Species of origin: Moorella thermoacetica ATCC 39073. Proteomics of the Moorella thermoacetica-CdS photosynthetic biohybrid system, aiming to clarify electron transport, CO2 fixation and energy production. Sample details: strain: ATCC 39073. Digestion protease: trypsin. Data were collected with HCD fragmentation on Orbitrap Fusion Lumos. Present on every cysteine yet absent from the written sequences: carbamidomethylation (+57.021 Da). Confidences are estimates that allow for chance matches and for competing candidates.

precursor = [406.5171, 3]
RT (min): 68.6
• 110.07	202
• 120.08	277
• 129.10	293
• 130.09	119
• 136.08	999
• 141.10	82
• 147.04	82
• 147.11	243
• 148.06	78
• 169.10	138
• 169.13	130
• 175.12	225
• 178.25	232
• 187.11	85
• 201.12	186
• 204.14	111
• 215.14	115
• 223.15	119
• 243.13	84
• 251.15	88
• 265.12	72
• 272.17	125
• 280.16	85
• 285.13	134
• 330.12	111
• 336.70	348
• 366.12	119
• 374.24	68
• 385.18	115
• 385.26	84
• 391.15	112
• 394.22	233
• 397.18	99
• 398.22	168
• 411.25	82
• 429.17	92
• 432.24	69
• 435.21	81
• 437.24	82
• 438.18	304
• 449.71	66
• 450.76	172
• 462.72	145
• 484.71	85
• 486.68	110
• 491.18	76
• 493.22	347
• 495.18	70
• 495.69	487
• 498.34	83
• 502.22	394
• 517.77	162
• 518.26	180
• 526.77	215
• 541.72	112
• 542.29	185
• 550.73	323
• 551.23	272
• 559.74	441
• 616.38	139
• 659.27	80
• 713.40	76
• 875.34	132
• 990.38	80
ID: VDSEFDLGLGK with a calcium ion in place of two protons (+37.947 Da) (unlocalised) [90%]
Measured neutral mass: 1216.529 Da
Explained peaks: Imm-F 120.08, y1-18 129.10, y1-17 130.09, y1 147.11, a2 187.11, y2 204.14, y4 374.24, y7-18^2+ 385.18, y8-18^2+ 449.71, y9-18^2+ 493.22, y9^2+ 502.22, y10-18^2+ 550.73, y10-17^2+ 551.23, y10^2+ 559.74